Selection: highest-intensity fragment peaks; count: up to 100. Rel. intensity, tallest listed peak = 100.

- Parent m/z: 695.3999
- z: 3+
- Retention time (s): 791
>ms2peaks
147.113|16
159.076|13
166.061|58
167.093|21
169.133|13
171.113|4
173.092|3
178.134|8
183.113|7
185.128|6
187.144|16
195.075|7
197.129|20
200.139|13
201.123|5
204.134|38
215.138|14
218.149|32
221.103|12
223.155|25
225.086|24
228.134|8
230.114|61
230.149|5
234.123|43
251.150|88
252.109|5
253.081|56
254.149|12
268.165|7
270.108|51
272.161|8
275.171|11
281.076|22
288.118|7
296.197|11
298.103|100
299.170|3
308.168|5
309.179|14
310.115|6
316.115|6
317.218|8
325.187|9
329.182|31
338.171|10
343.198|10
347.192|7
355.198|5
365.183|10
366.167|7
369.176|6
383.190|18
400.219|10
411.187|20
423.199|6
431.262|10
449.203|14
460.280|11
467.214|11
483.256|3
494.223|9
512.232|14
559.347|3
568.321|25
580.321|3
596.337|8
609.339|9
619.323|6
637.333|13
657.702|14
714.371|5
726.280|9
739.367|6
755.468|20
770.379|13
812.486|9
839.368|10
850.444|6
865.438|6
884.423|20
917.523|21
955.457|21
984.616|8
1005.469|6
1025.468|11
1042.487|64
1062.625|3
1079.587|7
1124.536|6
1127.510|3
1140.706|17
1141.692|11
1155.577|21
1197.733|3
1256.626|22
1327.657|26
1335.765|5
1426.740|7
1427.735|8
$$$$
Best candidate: IHGDLTLH[Carbamidomethyl]GVTKPVVLEAK
ID confidence: 70%
Alternative assignments: another sequence or form - 30%
Explained peaks: y1 147.113, y2-H2O 200.139, y2-NH3 201.123, y2 218.149, a2 223.155, b2 251.150, int. PVV 296.197, b3 308.168, int. HGD 310.115, y3-H2O 329.182, y3 347.192, b4 423.199, y4 460.280, y5 559.347, a6 609.339, b6-H2O 619.323, b6 637.333, y18(3+) 657.702, y7 755.468, y17(2+) 917.523, y9 984.616, y11 1140.706

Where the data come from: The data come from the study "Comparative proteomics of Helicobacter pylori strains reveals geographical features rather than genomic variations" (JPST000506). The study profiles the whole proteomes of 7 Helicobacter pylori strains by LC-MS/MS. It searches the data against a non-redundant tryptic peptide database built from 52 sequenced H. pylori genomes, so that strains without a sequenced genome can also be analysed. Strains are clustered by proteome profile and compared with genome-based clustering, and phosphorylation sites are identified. Recorded for this sample: organism: Helicobacter pylori. Proteins were proteolysed with trypsin.